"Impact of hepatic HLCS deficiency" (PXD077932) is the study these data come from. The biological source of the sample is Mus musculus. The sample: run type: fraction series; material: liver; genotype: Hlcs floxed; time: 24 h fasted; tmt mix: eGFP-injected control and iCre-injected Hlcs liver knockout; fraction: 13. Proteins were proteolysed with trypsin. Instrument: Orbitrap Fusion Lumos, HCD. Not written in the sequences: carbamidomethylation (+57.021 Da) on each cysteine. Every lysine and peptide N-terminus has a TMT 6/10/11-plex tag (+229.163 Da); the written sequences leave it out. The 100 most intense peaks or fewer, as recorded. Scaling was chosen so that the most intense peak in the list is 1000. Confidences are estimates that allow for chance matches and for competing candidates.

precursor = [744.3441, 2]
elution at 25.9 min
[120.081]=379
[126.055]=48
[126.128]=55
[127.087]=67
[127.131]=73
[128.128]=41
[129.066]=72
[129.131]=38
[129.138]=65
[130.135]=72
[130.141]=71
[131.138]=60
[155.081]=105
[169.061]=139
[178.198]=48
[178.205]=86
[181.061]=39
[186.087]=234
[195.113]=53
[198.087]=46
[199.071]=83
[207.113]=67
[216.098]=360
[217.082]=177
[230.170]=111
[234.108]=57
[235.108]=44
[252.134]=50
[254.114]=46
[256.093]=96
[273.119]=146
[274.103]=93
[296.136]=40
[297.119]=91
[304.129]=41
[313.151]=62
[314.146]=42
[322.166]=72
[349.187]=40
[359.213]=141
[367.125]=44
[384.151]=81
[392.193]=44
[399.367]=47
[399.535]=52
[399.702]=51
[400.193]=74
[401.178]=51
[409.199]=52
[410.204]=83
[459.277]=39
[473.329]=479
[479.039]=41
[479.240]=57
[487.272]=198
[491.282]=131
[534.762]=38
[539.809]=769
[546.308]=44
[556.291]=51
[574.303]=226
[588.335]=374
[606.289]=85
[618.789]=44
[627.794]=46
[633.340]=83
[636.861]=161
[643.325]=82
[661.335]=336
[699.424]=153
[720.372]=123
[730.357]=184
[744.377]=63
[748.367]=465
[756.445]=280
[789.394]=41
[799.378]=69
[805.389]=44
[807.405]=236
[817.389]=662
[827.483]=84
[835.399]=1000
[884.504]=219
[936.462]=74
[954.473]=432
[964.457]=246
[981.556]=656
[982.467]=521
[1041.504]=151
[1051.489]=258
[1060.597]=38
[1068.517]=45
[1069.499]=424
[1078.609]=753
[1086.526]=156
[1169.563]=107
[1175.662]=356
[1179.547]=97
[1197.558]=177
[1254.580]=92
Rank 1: EQSSSSFSQGQS - confident
Chemical formula: C57[13C]4H95N16[15N]O26
Calculated monoisotopic mass: 1486.6739 Da
Precursor mass error: -0.1 ppm
Explained intensity: 55%
Cleavages seen: 10 of 11
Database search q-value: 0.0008
Source protein: Keratin, type I cytoskeletal 16 (KRT16, P08779)
Taxon: Homo sapiens
Cleavage: one end was not made by the enzyme
Assignments: 120.08 is imm(F), 126.13 is reporter ion, 127.13 is reporter ion, 128.13 is reporter ion, 129.13 is reporter ion, 129.14 is reporter ion, 130.14 is reporter ion, 130.14 is reporter ion, 131.14 is reporter ion, 186.09 is int(QG), 207.11 is int(SF-CO), 216.10 is y2-H2O, 217.08 is y2-NH3, 230.17 is tag ion, 234.11 is y2, 235.11 is int(SF), 273.12 is y3-H2O, 274.10 is y3-NH3, 314.15 is int(QGQ), 359.21 is b1, 401.18 is y4-H2O, 459.28 is a2, 487.27 is b2, 546.31 is a3, 556.29 is b3-H2O, 574.30 is b3, 633.34 is a4, 643.33 is b4-H2O, 661.34 is b4, 720.37 is a5, 730.36 is b5-H2O, 748.37 is b5, 807.41 is a6, 817.39 is b6-H2O, 835.40 is b6, 954.47 is a7, 964.46 is b7-H2O, 982.47 is b7, 1041.50 is a8, 1051.49 is b8-H2O, 1069.50 is b8, 1169.56 is a9, 1179.55 is b9-H2O, 1197.56 is b9, 1254.58 is b10